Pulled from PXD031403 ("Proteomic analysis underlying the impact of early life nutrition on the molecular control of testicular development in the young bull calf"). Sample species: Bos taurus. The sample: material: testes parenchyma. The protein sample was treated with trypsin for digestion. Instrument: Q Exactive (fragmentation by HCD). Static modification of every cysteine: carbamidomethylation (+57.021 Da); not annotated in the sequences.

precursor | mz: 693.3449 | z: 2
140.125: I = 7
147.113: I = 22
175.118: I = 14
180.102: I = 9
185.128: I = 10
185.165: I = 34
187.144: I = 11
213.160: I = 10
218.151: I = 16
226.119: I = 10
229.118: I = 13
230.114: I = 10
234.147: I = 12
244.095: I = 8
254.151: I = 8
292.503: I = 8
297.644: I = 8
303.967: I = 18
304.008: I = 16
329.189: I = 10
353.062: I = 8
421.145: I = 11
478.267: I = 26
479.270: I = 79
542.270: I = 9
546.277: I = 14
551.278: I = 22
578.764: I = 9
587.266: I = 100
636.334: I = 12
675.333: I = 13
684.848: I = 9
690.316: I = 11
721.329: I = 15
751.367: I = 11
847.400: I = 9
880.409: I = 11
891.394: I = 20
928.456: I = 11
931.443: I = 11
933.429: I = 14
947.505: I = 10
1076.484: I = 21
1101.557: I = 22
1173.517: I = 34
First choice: VLPGQSEEWNAR
Chance of being right: 99%
Could also be: nothing close
Modifications: none
Calculated monoisotopic mass: 1384.6735 Da
Mass error: +1.2 ppm
Backbone bonds with an ion: 5 of 11
Protein's organism: Bos taurus
Neutral mass: 1384.675 Da
Residues the ladder does not order: V1-L2, G4-Q5, S6-E8, W9-A11
Annotation: y1 at 175.118 | y4 at 546.277 | y7 at 891.394 | y9 at 1076.484 | y10 at 1173.517 | y10²⁺ at 587.266 | b2 at 213.160 | b5-NH3 at 478.267 | a2 at 185.165